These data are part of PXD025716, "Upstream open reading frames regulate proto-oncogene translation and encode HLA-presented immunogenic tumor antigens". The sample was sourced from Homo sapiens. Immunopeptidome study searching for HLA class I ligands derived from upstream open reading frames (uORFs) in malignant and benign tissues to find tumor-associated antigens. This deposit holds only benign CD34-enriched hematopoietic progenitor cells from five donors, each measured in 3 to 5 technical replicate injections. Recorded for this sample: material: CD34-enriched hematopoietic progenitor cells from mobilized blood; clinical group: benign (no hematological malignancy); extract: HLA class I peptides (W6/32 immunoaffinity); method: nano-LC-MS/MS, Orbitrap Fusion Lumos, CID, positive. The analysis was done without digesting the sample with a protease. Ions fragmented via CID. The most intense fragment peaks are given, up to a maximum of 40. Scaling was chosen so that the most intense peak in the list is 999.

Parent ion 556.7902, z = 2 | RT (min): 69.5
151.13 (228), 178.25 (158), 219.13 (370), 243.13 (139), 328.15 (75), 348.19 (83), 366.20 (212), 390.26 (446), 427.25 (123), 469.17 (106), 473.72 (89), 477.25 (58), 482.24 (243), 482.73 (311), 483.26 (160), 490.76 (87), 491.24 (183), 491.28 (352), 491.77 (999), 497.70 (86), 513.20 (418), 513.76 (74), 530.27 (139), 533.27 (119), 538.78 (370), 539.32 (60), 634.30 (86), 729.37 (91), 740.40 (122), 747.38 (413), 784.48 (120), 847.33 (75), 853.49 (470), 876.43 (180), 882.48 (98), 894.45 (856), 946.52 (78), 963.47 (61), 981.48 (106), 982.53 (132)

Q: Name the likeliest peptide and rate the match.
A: ERFNSLFSL (0.99)

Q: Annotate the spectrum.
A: 219.13 (y2), 348.19 (y3-H2O), 366.20 (y3), 482.24 (b8-H2O++), 482.73 (b8-NH3++), 483.26 (y8-H2O++), 491.24 (b8++), 634.30 (b5), 729.37 (b6-H2O), 747.38 (b6), 876.43 (b7-H2O), 894.45 (b7), 963.47 (b8-H2O), 981.48 (b8)

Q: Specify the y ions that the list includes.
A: y2 and y3.

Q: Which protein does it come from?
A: Sister chromatid cohesion protein DCC1 (DSCC1, Q9BVC3), residues 336 to 344.